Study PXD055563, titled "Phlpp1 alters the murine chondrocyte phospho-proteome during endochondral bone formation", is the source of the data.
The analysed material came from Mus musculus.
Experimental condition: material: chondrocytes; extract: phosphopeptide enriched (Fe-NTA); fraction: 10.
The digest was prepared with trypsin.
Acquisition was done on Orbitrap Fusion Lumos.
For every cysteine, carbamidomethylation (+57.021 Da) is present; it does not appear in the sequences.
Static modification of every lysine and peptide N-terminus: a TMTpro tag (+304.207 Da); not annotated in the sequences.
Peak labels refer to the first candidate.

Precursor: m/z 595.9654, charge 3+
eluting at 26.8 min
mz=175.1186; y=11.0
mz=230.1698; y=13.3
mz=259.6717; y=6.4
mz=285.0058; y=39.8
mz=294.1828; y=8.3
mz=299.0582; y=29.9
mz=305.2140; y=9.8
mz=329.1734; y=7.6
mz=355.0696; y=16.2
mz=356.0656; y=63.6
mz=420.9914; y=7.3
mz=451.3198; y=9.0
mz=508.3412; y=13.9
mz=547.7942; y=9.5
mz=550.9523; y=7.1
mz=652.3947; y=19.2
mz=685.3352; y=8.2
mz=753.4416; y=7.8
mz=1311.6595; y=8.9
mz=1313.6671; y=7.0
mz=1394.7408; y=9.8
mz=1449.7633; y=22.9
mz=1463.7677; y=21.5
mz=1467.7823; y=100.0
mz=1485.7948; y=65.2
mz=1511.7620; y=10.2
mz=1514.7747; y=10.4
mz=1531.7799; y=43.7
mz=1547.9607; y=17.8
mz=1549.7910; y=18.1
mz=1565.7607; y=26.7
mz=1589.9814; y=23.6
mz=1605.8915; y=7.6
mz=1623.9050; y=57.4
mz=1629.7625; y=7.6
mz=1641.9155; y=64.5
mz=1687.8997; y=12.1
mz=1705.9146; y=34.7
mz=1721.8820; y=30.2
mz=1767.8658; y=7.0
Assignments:
451.3198,y1
508.3412,y2
652.3947,y4
753.4416,y5
259.6717,b2 2+
685.3352,b3
294.1828,b3-H3PO4 2+
305.2140,intact tag
Possible peptides:
1) GRS(+79.97)M(+15.99)NSTGSGK (high)
Molecular formula: C56[13C]14H123N18[15N]4O27PS
Calculated monoisotopic mass: 1784.8737 Da
Precursor mass error: +0.4 ppm
Protein match: Protein ITPRID2 (Itprid2, Q922B9)
Protein positions: 149-159
Protein's organism: Mus musculus
Neutral mass: 1784.874 Da
Order not fixed by the main ion series: G1-R2, M4-S6, G8-S9